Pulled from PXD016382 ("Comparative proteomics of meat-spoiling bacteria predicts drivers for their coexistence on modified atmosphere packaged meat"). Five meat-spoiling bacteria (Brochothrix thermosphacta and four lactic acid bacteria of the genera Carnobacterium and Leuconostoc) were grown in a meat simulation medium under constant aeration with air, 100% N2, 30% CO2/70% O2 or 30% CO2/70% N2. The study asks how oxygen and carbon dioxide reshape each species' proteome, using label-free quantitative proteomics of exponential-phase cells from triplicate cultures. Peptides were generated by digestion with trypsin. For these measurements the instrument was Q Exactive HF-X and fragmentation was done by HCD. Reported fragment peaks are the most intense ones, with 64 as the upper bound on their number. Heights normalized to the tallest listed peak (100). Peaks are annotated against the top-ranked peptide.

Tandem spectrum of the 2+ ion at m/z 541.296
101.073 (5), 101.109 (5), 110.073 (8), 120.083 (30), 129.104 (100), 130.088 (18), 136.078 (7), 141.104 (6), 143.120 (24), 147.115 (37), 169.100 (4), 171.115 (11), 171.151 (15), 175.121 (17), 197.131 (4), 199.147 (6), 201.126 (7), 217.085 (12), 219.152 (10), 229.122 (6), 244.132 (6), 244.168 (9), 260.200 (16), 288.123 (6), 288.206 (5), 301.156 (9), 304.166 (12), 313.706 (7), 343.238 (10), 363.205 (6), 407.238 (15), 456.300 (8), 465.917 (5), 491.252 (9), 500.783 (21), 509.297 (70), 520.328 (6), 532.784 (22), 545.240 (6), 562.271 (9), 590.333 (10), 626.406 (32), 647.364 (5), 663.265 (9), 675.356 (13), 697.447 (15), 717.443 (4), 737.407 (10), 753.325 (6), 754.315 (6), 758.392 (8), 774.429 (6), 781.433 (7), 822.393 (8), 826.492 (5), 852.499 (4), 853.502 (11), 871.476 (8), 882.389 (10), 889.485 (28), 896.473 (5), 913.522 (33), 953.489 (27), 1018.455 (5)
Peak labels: 129.104 = y1-H2O, 509.297 = parent-CH4SO 2+, 147.115 = y1, 120.083 = immonium F, 889.485 = y8-CH4SO, 953.489 = y8, 532.784 = parent-NH3 2+, 130.088 = y1-NH3, 260.200 = y2, 407.238 = y3, 675.356 = b6, 343.238 = y3-CH4SO, 301.156 = b3, 562.271 = b5, 822.393 = b7, 871.476 = b8-CH4SO, 758.392 = b7-CH4SO, 781.433 = y6, 545.240 = b5-NH3, 520.328 = y4, 896.473 = y7, 647.364 = a6, 101.109 = a1, 717.443 = y6-CH4SO, 169.100 = b2-NH3
Best match: KGDNFIM[Oxidation]LK (99%)
Theoretical neutral mass: 1080.5638 Da
Intensity explained: 54%
Backbone bonds with an ion: 7 of 8
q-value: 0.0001
Order not fixed by the main ion series: N4-F5